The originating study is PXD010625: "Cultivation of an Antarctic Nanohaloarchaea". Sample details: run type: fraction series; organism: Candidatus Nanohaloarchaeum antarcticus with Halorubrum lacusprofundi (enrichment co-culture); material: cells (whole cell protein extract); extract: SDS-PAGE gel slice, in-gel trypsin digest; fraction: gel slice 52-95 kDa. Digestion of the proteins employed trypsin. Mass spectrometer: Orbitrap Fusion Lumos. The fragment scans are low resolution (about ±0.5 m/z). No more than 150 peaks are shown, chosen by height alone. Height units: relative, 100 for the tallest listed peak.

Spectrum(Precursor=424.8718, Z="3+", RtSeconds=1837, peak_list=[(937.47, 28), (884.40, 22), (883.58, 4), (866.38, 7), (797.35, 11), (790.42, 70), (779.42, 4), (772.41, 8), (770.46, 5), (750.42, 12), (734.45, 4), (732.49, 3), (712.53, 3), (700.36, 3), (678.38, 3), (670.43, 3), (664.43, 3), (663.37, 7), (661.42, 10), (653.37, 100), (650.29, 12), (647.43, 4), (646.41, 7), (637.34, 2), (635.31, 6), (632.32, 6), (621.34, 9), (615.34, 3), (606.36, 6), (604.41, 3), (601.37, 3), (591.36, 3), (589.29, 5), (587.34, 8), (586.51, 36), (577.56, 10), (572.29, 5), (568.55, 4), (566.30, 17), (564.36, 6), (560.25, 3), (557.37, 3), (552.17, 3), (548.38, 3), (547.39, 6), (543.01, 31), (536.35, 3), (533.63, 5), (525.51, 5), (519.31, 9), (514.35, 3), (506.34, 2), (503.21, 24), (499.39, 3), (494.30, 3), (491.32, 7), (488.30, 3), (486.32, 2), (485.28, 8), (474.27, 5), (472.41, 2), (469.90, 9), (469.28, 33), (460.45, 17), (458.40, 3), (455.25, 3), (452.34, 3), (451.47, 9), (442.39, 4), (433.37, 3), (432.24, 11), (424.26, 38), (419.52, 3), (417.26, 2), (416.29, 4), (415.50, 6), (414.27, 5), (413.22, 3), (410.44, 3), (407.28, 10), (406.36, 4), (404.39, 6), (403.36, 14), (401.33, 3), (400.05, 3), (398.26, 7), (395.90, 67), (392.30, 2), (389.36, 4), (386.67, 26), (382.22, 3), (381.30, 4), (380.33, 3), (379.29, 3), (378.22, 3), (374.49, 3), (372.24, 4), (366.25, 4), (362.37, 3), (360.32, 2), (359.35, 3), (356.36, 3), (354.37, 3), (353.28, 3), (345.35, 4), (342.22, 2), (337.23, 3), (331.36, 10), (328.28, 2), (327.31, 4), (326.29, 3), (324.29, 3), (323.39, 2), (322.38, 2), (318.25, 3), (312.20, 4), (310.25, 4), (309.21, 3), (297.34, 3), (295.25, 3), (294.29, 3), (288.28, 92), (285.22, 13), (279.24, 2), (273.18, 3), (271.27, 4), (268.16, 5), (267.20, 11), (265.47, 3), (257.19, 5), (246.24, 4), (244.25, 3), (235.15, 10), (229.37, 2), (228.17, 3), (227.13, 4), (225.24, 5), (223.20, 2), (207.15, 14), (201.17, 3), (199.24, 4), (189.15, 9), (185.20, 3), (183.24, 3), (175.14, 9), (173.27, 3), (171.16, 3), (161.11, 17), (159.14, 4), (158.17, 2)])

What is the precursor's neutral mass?
The expression (m/z − 1.00728) × 3 evaluates to 1271.594 Da.

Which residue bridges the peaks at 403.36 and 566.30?
Delta = 162.94; match: tyrosine (Y) (residue mass 163.06).

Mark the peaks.
653.37 y5, 288.28 y2, 790.42 y6, 395.90 y6(2+), 586.51 y9(2+), 469.28 y7(2+), 543.01 y8(2+), 937.47 y7, 566.30 y4, 161.11 a2, 460.45 y7-H2O(2+), 403.36 y3, 189.15 b2, 175.14 y1, 772.41 y6-H2O

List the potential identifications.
{"TSFFHSYDLR": "99%"}

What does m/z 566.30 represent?
The ion y4 gives the peak at m/z 566.30; it corresponds to the last 4 residues (YDLR), charge 1+.